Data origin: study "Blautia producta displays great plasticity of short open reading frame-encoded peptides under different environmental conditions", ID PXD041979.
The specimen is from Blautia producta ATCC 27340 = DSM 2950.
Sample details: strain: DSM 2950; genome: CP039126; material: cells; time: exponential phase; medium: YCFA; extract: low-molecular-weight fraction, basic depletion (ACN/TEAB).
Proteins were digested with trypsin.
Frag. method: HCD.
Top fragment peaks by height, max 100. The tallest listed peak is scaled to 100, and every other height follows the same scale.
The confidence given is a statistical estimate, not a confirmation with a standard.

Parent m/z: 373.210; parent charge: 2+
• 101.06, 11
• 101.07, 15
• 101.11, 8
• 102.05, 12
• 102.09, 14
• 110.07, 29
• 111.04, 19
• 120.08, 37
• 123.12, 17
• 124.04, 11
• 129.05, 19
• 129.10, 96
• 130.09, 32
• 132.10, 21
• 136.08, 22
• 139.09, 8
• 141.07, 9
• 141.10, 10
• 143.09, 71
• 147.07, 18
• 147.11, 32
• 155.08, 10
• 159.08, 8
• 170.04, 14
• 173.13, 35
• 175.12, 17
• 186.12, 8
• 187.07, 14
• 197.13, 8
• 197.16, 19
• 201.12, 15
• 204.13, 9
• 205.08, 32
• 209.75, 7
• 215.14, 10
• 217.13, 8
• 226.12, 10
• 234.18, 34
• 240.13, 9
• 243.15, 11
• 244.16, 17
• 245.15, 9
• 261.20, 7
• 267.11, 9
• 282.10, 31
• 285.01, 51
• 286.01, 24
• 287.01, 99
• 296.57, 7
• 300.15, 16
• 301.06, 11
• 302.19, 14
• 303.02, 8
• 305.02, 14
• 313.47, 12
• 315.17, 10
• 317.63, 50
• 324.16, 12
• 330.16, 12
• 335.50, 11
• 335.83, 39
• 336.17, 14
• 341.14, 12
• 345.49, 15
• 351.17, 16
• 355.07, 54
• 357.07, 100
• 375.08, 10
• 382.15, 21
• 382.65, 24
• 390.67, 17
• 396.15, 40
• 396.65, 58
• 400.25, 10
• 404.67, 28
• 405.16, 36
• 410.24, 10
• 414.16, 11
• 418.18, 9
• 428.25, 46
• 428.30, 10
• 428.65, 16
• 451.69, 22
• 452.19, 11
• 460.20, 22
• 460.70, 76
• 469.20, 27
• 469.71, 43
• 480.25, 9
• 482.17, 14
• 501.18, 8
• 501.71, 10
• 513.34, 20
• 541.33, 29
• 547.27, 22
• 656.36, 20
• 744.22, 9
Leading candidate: KGELLDA 0.70 or another sequence or form 0.30
Fragment assignments: a1 at 101.11; E immonium at 102.05; b2 at 186.12; y2-H2O at 187.07; y2 at 205.08; y3-H2O at 300.15; b3 at 315.17; a4 at 400.25; b4-H2O at 410.24; b4 at 428.25; a5 at 513.34; b5 at 541.33; b6 at 656.36